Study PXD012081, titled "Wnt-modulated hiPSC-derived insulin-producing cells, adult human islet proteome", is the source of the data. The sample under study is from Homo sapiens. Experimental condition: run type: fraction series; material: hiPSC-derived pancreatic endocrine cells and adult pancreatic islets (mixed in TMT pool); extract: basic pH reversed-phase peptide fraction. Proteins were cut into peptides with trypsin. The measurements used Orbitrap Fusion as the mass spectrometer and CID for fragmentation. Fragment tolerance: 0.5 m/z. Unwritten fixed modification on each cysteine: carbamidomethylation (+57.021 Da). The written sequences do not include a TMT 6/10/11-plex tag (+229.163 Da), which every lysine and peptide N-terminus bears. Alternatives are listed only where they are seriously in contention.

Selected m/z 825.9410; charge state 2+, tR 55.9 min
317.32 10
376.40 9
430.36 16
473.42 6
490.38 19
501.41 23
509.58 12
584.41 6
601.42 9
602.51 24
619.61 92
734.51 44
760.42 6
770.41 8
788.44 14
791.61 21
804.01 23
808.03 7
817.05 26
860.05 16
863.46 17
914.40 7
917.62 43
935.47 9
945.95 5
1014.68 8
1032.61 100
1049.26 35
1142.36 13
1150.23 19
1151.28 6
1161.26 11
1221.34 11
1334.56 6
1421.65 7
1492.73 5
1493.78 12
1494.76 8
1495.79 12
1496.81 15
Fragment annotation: 376.40 y1 +K, 490.38 y2 +N, 619.61 y3 +E, 734.51 y4 +N[+0.9840], 863.46 y5 +E, 1049.26 y6 +W, 1334.56 y9 +LAT, 317.32 b1 +S, 430.36 b2 +L, 501.41 b3 +A, 602.51 b4 +T, 788.44 b5 +W, 917.62 b6 +E, 1032.61 b7 +N[+0.9840], 601.42 y3-18, 584.41 b4-18, 770.41 b5-18, 1014.68 b7-18, 760.42 a5, 817.05 precursor-18^2
Sequence: SLATWEN[+0.9840]ENK (confidence 99%)
Modifications: deamidation on N7 | Elemental formula: C67[13C]8H117N15[15N]2O24 | Share of listed intensity explained: 69% | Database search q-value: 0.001 | Source protein: Cellular retinoic acid-binding protein 1 (CRABP1, P29762) | Protein's organism: Homo sapiens | Residues whose order the peaks leave open: none